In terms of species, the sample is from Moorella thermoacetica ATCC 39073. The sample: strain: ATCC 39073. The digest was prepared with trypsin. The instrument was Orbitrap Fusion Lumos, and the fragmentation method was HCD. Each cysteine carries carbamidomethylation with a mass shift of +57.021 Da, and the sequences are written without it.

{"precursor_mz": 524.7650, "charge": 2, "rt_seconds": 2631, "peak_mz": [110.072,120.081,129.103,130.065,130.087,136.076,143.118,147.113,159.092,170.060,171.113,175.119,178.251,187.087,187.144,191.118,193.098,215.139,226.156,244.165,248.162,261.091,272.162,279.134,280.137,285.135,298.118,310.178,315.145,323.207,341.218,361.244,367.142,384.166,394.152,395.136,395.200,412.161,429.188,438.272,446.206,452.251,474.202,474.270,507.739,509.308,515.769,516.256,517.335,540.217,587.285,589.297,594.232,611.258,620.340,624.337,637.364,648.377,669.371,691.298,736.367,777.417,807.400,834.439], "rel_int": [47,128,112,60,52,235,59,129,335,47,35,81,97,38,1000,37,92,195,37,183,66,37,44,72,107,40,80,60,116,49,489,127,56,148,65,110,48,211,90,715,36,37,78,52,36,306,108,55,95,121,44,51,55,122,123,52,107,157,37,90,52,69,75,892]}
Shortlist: {"[-17.0265]-QNWQAPPPK": "almost certain"}
Molecular formula: C49H69N13O13
Precursor mass error: +1.6 ppm
Matched intensity: 43%
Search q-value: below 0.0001
Precursor neutral mass: 1047.515 Da
Residues the ladder does not order: Q1-W3
Fragment annotation: y1-H2O at 129.103; y1-NH3 at 130.087; y1 at 147.113; Imm-W at 159.092; y2-H2O at 226.156; y2 at 244.165; int(WQ) at 315.145; y3-H2O at 323.207; y3 at 341.218; a3 at 384.166; b3-H2O at 394.152; b3-NH3 at 395.136; b3 at 412.161; int(NWQ) at 429.188; y4 at 438.272; y5 at 509.308; parent-NH3++ at 516.256; b4 at 540.217; b5-NH3 at 594.232; b5 at 611.258; y6-NH3 at 620.340; y6 at 637.364
Likely co-fragmented peptide: TLGEMGVITK (2+, m/z 524.79): b2 at 215.139; y2 at 248.162; b3 at 272.162; y3 at 361.244; y5 at 517.335; y6 at 648.377; y7 at 777.417; y8 at 834.439